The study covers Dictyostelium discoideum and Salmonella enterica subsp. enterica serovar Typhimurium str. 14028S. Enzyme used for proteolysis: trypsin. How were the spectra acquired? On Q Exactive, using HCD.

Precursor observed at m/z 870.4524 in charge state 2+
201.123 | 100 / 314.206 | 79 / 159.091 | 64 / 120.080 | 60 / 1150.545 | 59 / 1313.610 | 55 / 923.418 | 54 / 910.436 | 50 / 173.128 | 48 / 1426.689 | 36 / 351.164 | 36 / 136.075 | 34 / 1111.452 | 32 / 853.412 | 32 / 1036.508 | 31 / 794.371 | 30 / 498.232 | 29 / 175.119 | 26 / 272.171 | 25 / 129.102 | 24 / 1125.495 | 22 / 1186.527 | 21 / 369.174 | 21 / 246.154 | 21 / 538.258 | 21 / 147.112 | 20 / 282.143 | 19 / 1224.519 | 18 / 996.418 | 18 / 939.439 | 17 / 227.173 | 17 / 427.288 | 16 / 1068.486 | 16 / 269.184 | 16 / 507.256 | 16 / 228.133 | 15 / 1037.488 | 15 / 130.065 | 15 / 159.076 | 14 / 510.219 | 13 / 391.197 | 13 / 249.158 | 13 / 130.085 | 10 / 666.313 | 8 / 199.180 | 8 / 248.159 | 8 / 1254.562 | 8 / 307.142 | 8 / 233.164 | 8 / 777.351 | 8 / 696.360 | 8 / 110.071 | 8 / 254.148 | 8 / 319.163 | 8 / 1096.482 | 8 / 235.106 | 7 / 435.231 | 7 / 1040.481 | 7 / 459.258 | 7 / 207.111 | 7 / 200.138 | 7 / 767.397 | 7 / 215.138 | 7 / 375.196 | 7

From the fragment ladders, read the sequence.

Precursor m/z 870.4524, charge 2+, neutral mass 1738.890 Da.

Take water plus a proton (19.018) as the start and read the y series from the C-terminus:
y1 175.119: +156.101 = R
y2 246.154: +71.035 = A
y3 375.196: +129.042 = E
y4 538.258: +163.062 = Y
y5 666.313: +128.055 = Q
y6 794.371: +128.058 = Q
y7 923.418: +129.047 = E
y8 1036.508: +113.090 = L/I
y9 1150.545: +114.037 = N
y10 1313.610: +163.065 = Y
y11 1426.689: +113.079 = L/I
Subtract the last y ion from the whole peptide (MH+): 313.21 = a gap, not read here

b-ion series, N-terminus onward, starting at 1.007 (a proton):
b2 201.123: +200.116 = a mass that would fit L/I + S, or T + V
b3 314.206: +113.083 = L/I
b4 427.288: +113.082 = L/I

So far the sequence reads [200.116]LLYNLEQQYEAR, with masses in place of the unread parts. Leu and Ile weigh the same, so both are written L.

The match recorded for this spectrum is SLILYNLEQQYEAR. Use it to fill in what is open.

200.116 = SL (calculated 200.116)
Total: 1738.889 Da calculated, 1738.890 Da from the precursor.

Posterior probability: 99%
Peak assignments: Imm-Y (136.075) | a2 (173.128) | y1 (175.119) | int. LI-28 (199.180) | int. NL-28 (200.138) | b2 (201.123) | int. LI (227.173) | int. NL (228.133) | y2 (246.154) | b3 (314.206) | y3 (375.196) | int. LYN (391.197) | b4 (427.288) | y4 (538.258) | y5 (666.313) | y6-17 (777.351) | y6 (794.371) | y7 (923.418) | y8 (1036.508) | y9 (1150.545) | y10 (1313.610) | y11 (1426.689)